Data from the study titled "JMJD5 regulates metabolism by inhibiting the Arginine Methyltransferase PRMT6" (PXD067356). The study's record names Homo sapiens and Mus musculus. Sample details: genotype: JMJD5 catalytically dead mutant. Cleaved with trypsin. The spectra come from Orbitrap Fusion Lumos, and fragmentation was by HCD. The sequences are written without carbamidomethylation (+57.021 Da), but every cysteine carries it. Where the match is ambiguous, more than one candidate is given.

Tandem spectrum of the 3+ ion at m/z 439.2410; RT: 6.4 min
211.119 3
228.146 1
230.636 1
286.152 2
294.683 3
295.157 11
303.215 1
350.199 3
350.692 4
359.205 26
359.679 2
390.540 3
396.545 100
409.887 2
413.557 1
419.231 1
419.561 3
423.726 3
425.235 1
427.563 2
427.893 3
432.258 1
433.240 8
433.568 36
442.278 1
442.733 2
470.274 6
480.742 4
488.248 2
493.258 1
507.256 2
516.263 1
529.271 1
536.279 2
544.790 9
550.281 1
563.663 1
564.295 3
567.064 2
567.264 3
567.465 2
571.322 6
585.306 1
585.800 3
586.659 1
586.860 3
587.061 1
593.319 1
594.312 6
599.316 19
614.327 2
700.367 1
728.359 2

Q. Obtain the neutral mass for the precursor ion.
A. Evaluating 3 × (m/z − 1.00728) gives 1314.701 Da.

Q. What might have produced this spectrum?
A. ARLEEERERK (very strong, 99%)

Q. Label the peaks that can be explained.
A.
p-NH3+++: 433.568
y5++: 359.205
b5: 599.316
y8++: 544.790
p-H2O+++: 433.240
b4: 470.274
a5: 571.322
y5-NH3++: 350.692
y6++: 423.726
b2-NH3: 211.119
y5-H2O++: 350.199
y4++: 294.683
b6: 728.359
b8++: 507.256
y9-NH3++: 614.327
y7++: 488.248
y8-NH3++: 536.279
ER internal: 286.152
b7++: 442.733
b2: 228.146
b9++: 585.306
y3: 432.258
y2: 303.215
a6: 700.367
a4: 442.278

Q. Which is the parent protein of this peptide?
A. Afadin (AFDN, P55196, Homo sapiens), residues 1424 to 1433; number of other genes with the same peptide: 1.

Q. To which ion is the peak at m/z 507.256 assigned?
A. The signal at m/z 507.256 is annotated b8++: the first 8 residues (ARLEEERE), charge 2+.